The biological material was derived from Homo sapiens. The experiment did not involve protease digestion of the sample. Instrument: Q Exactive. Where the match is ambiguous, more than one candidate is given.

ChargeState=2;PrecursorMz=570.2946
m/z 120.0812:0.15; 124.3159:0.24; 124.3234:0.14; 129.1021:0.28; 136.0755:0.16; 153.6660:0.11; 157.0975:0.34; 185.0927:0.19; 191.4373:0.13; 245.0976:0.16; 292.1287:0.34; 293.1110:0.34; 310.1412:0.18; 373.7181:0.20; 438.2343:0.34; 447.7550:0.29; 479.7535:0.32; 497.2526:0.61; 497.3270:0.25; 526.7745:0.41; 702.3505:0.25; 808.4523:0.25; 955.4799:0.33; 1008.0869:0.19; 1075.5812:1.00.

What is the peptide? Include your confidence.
{"SPM[Oxidation]EKIKQY": "very high, 99%"}

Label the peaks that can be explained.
{"imm. Y": 136.0755, "a2": 157.0975, "b2": 185.0927, "y2-H2O": 292.1287, "y2-NH3": 293.1110, "y2": 310.1412, "y3": 438.2343, "b8²⁺": 479.7535, "y8²⁺": 526.7745, "b6": 702.3505, "y6": 808.4523, "y7": 955.4799}

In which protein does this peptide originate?
Protein RRP5 homolog (PDCD11, Q14690), residues 1138 to 1146.